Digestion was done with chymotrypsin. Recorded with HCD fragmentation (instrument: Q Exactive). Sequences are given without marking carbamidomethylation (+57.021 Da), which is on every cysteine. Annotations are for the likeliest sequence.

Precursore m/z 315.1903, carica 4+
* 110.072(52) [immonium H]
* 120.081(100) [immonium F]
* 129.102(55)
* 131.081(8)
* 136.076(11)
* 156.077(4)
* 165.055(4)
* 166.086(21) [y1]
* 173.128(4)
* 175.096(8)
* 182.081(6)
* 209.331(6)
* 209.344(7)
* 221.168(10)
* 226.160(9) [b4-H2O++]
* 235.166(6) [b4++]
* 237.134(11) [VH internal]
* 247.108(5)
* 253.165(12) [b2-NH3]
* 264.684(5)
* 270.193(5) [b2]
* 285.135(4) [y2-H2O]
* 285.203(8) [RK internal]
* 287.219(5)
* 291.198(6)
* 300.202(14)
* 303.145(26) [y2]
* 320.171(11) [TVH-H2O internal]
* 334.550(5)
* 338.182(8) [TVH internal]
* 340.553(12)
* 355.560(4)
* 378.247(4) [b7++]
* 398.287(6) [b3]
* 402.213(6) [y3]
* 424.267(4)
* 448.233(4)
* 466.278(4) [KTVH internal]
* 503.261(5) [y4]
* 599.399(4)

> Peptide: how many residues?
A total of 11 residues.

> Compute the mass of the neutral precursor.
From (m/z − 1.00728) × 4 we get 1256.732 Da.

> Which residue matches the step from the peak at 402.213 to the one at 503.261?
The residue matching the gap of 101.048 is threonine (T), residue mass 101.048.

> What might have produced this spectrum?
IRKASAKTVHF
ID confidence: 99%

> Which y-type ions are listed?
y1, y2, y3 and y4.